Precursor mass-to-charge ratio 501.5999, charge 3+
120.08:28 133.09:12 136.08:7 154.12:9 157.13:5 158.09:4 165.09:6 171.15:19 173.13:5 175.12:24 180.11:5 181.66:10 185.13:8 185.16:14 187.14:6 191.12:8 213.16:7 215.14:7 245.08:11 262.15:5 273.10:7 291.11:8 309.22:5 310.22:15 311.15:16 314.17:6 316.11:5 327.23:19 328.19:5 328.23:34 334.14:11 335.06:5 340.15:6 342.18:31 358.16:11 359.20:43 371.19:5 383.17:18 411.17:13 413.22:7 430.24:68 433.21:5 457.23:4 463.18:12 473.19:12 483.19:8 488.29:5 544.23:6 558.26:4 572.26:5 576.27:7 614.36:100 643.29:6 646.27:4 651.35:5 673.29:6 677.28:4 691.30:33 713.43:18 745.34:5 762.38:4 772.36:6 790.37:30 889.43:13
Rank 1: FADELDVVLAAPSR [0.99]
Formula: C67H107N17O22 | Calculated monoisotopic mass: 1501.7777 Da | Precursor error: +0.1 ppm | Matched intensity: 66% | Backbone bonds with an ion: 10 of 13 | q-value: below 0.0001 | From protein: Phenolphthiocerol/phthiocerol polyketide synthase subunit E (ppsE, P9WQE1) | Residues: 797-810 | Species: Mycobacterium tuberculosis | Order taken from the database: F1-D3, L9-A10
Fragment matches:
* 175.12 = y1
* 262.15 = y2
* 359.20 = y3
* 180.11 = y3++
* 430.24 = y4
* 614.36 = y6
* 713.43 = y7
* 334.14 = b3
* 463.18 = b4
* 576.27 = b5
* 691.30 = b6
* 790.37 = b7
* 889.43 = b8
* 158.09 = y1-NH3
* 342.18 = y3-NH3
* 413.22 = y4-NH3
* 558.26 = b5-H2O
* 673.29 = b6-H2O
* 772.36 = b7-H2O
* 191.12 = a2
* 157.13 = int(LA-CO)
* 185.13 = int(LA)
* 185.16 = int(VL-CO)
* 213.16 = int(VL)
* 245.08 = int(DE)
* 314.17 = int(DVV)
* 316.11 = int(ADE)
* 328.19 = int(LDV)
* 340.15 = int(DEL-H2O)
* 358.16 = int(DEL)
* 457.23 = int(ELDV)
* 473.19 = int(DELD)
* 120.08 = immonium F

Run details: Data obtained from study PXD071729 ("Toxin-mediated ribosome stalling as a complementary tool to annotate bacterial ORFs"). Sampled organism(s): Mycobacterium tuberculosis H37Rv. The peptides result from digestion with trypsin. Mass spectrometer used: Orbitrap Eclipse.